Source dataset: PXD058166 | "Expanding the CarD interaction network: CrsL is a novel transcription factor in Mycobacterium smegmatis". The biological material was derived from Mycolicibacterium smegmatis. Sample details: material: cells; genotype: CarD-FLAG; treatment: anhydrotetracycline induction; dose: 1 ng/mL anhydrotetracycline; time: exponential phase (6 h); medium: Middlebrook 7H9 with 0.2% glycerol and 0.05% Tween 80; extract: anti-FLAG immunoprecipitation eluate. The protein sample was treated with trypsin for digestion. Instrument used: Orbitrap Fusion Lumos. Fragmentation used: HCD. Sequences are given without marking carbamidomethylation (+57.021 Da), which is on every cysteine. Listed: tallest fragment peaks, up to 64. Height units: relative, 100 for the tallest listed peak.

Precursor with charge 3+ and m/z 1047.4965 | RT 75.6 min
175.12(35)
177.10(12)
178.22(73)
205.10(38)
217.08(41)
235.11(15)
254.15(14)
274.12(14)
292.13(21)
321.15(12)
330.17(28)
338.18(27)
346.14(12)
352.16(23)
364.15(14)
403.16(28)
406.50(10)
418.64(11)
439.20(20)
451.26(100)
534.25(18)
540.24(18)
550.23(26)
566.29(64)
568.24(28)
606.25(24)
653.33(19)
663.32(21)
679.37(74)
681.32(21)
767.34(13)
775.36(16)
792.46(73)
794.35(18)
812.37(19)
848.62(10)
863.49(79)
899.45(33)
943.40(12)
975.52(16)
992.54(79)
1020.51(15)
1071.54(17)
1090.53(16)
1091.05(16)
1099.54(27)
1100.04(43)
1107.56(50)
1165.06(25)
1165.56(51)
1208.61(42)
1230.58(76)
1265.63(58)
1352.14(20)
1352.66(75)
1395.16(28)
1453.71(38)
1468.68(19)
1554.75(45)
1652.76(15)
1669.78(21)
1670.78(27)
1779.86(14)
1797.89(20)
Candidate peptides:
- FGFSEIMMGTLEKDTTSGTDEALLDIYR | near certain
Molecular formula: C137H214N32O48S2 | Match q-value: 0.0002 | Organism: Mycolicibacterium smegmatis | Precursor neutral mass: 3139.468 Da | Residues the ladder does not order: F1-G2, G9-T10, L11-E12
Peak identities: 451.26 y3 | 863.49 y7 | 992.54 y8 | 1230.58 y22^2 | 1352.66 y12 | 679.37 y5 | 792.46 y6 | 566.29 y4 | 1265.63 y11 | 1165.56 y21^2 M+1 | 1107.56 y9 | 1554.75 y14 | 1100.04 y20^2 M+1 | 1208.61 y10 | 217.08 internal SE | 1453.71 y13 | 205.10 b2 | 175.12 y1 | 899.45 y16^2 | 568.24 b5 | 330.17 internal SEI | 1395.16 y25^2 | 1099.54 y20^2 | 1670.78 y15 M+1 | 338.18 y2 | 550.23 b5-18 | 1165.06 y21^2 | 352.16 b3 | 1669.78 y15 | 292.13 internal GFS | 681.32 b6 | 1797.89 y16 | 439.20 b4 | 653.33 a6 | 812.37 b7 | 540.24 a5 | 794.35 b7-18 | 235.11 internal FS | 1020.51 y18^2 | 1652.76 y15-17 | 364.15 internal FSE | 1779.86 y16-18 | 274.12 internal GFS-18 | 346.14 internal FSE-18 | 177.10 a2 | 321.15 y2-17 | 943.40 b8